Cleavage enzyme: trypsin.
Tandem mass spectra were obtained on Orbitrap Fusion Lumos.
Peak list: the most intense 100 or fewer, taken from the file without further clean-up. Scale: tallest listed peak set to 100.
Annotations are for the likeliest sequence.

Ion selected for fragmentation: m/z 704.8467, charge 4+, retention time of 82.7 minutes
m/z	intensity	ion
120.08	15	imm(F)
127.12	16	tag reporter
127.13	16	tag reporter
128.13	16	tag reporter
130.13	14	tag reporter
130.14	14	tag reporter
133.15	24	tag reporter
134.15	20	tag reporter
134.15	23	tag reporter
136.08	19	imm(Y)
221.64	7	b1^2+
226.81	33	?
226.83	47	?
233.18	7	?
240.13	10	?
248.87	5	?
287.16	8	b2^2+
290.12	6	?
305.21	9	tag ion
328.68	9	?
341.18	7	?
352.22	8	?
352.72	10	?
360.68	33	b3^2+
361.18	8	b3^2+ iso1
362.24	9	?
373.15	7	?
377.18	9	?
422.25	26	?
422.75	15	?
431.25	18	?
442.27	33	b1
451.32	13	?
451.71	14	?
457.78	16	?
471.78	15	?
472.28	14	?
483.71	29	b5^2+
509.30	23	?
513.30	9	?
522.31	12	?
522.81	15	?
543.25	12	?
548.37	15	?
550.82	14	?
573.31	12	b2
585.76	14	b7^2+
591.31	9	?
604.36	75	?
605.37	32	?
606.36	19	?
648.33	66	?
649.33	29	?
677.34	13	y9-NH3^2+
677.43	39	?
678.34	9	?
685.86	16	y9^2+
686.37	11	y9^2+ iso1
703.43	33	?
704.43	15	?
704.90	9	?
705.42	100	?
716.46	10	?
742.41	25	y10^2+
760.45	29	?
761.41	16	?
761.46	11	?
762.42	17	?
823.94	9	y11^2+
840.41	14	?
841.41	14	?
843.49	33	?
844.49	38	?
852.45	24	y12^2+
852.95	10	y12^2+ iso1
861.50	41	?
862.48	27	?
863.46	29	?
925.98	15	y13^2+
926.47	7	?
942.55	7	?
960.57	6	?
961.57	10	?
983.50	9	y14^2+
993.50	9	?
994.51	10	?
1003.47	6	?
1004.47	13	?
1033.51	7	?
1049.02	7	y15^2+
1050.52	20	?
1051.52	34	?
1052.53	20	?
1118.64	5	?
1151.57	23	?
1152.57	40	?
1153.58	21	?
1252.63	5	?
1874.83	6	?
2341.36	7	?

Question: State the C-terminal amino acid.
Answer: It is arginine (R).

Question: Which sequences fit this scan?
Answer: {"[TMTpro]-HMM[Oxidation]MDFGYLEETFEAGK[TMTpro]R": 0.95}
Looks chimeric with: [TMTpro]-GLEVGTVTGMTLGTLSDR, 3+, precursor 704.38. Ions: y3 377.18, y5 591.31, b3 604.36, y6 648.33, b4 703.43, b5 760.45, y7 761.41, b6 861.50, b7 960.57, y9 993.50, y10 1050.52, b9 1118.64, y11 1151.57